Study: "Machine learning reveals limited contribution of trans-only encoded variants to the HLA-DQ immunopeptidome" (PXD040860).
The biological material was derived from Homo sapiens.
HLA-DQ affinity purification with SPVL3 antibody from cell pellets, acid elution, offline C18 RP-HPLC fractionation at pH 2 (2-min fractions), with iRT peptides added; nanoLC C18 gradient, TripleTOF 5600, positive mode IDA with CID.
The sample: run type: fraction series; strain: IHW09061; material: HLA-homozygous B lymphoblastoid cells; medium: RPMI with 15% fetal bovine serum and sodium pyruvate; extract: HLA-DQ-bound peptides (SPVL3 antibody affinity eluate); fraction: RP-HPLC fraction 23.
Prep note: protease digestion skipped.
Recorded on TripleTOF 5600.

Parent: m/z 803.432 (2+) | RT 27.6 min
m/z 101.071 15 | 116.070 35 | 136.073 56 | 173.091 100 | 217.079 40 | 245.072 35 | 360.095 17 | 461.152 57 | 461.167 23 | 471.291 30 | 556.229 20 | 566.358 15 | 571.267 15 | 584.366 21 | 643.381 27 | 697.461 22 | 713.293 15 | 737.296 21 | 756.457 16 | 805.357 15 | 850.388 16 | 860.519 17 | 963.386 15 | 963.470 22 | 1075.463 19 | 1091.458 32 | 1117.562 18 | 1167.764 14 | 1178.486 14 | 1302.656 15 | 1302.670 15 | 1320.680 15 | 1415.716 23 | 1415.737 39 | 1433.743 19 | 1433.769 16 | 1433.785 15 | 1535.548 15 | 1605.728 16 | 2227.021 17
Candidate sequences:
1. TDEDIYLLGKATLPG (firm, 99%)
Modifications: none | Chemical formula: C72H116N16O25 | Theoretical neutral mass: 1604.8298 Da | Intensity explained: 48% | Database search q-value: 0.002 | From protein: Beta-galactoside alpha-2,6-sialyltransferase 1 (ST6GAL1, P15907) | Observed mass: 1604.849 Da
Interpreted peaks: 136.073 is Y immonium | 173.091 is y2 | 217.079 is b2 | 461.152 is b4 | 556.229 is b5-H2O | 643.381 is y7 | 737.296 is b6 | 756.457 is y8 | 850.388 is b7 | 963.470 is b8 | 1302.656 is b12-H2O | 1320.680 is b12 | 1415.737 is b13-H2O | 1433.743 is b13